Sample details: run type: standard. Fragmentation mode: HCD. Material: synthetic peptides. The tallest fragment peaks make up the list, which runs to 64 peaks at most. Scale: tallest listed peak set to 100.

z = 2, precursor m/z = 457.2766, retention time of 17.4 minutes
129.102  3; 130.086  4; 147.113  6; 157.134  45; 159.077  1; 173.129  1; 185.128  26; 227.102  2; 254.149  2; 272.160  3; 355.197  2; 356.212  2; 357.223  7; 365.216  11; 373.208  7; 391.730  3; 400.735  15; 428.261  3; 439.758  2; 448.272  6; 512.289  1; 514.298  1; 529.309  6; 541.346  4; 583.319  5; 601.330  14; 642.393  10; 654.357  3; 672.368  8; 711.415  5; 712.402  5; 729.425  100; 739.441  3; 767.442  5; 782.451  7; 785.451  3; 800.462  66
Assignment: LASLRPEK (confidence 0.99)
Formula: C40H72N12O12
Error: -0.7 ppm
Cleavages seen: 6 of 7
Residues the ladder does not order: P6-E7
Fragment assignments:
y_1 147.113
y_3 373.208
y_4 529.309
y_5 642.393
y_6 729.425
y_6++ 365.216
y_7 800.462
y_7++ 400.735
b_2 185.128
b_3 272.160
b_5 541.346
b_7 767.442
y_1-H2O 129.102
y_1-NH3 130.086
y_3-H2O 355.197
y_6-H2O 711.415
y_6-NH3 712.402
y_6-H2O++ 356.212
y_7-H2O 782.451
y_7-H2O++ 391.730
b_3-H2O 254.149
a_2 157.134
a_7 739.441
p-H2O++ 448.272
int. AS 159.077
int. PE 227.102
int. SLR 357.223
int. ASLR 428.261